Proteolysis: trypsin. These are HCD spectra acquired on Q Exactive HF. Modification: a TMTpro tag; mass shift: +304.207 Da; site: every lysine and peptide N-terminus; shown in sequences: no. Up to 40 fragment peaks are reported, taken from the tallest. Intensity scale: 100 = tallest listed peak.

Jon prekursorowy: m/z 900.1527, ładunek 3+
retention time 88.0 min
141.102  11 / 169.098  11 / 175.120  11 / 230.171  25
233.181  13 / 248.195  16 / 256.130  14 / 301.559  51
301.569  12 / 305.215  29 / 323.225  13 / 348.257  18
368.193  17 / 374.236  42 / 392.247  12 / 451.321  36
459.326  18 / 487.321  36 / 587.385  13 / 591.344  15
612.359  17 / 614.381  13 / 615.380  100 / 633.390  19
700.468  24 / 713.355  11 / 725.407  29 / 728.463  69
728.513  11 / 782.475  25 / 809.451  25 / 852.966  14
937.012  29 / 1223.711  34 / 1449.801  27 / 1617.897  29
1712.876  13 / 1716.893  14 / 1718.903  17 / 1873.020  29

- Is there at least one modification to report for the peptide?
  Yes. Modification entry: phosphorylation on S1.

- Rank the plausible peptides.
  S(ph)LQLPASPAPEPSTRPAYK
How sure: 99%
Competing matches: none

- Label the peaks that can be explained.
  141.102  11 internal PA-CO / 169.098  11 internal PA / 175.120  11 unknown / 230.171  25 unknown
233.181  13 unknown / 248.195  16 unknown / 256.130  14 internal PAS / 301.559  51 unknown
301.569  12 unknown / 305.215  29 intact tag / 323.225  13 unknown / 348.257  18 unknown
368.193  17 unknown / 374.236  42 unknown / 392.247  12 unknown / 451.321  36 y1
459.326  18 unknown / 487.321  36 b2-H3PO4 / 587.385  13 unknown / 591.344  15 unknown
612.359  17 y8²⁺ / 614.381  13 y2 / 615.380  100 b3-H3PO4 / 633.390  19 unknown
700.468  24 unknown / 713.355  11 b3 / 725.407  29 y10²⁺ / 728.463  69 b4-H3PO4
728.513  11 unknown / 782.475  25 y4 / 809.451  25 y12²⁺ / 852.966  14 y13²⁺
937.012  29 y15²⁺ / 1223.711  34 y8 / 1449.801  27 y10 / 1617.897  29 y12
1712.876  13 unknown / 1716.893  14 unknown / 1718.903  17 unknown / 1873.020  29 y15

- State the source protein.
  Pleckstrin homology domain-containing family A member 6 (Plekha6, Q7TQG1), residues 967 to 985.

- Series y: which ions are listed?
  y1, y2, y4, y8, y10, y12, y13 and y15.

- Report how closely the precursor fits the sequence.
  Compared with the calculated m/z (900.1535), the error amounts to -0.9 ppm.

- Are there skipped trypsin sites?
  No missed sites.